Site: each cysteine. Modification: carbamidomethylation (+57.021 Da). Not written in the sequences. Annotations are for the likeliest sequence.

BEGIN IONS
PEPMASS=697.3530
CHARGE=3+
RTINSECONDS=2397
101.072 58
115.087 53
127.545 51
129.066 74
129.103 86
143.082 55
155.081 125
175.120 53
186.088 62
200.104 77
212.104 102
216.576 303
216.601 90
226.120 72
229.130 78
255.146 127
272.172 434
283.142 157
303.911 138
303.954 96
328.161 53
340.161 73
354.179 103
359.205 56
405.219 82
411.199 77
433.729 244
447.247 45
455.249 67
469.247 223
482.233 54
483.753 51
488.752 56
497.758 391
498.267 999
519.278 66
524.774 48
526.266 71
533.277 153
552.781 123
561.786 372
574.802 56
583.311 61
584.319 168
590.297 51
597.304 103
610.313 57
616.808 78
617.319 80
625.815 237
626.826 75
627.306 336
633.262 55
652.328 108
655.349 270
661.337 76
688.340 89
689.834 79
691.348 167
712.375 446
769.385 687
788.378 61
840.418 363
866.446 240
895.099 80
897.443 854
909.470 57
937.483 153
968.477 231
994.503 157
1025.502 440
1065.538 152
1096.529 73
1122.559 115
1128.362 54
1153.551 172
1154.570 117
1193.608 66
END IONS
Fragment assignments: 101.07 (int AG-CO), 115.09 (int AA-CO), 129.07 (int AG), 143.08 (int AA), 155.08 (int GP), 175.12 (y1), 186.09 (int GAG), 200.10 (int AAG), 212.10 (int GPG), 226.12 (int AGP), 255.15 (y2-NH3), 272.17 (y2), 283.14 (int AGPG), 354.18 (int PGAGA), 405.22 (b9(2+)), 411.20 (int PGAGAG), 433.73 (b10(2+)), 469.25 (b11(2+)), 488.75 (b12-H2O(2+)), 497.76 (b12(2+)), 498.27 (y4), 533.28 (b13(2+)), 552.78 (b14-H2O(2+)), 561.79 (b14(2+)), 584.32 (b6), 597.30 (b15(2+)), 616.81 (b16-H2O(2+)), 625.82 (b16(2+)), 627.31 (y5), 652.33 (b17-H2O(2+)), 655.35 (b7), 661.34 (b17(2+)), 688.34 (b18-NH3(2+)), 689.83 (y16(2+)), 691.35 (p-H2O(3+)), 712.38 (b8), 769.39 (y7), 788.38 (b20-NH3(2+)), 840.42 (y8), 866.45 (b10), 897.44 (y9), 937.48 (b11), 968.48 (y10), 994.50 (b12), 1025.50 (y11), 1065.54 (b13), 1096.53 (y12), 1122.56 (b14), 1153.55 (y13), 1193.61 (b15)
Proposed peptide: LRGDAAAGPGAGAGAGAAAEPEPR (prob. 0.99)
Formula: C86H140N30O31
Mass error: +3.4 ppm
Intensity explained: 82%
Source protein: Nucleoredoxin (Nxn, P97346)
Measured neutral mass: 2089.037 Da
Order taken from the database: L1-A6, P21-E22

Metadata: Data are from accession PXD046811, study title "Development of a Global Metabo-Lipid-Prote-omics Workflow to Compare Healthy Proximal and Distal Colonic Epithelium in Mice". Organism: Mus musculus. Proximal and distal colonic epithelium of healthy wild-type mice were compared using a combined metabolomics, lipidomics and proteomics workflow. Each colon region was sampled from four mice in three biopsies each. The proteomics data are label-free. Conditions of this sample: genotype: wild type; health: healthy. Digestion enzyme: trypsin. Run on Q Exactive HF-X, fragmented with HCD.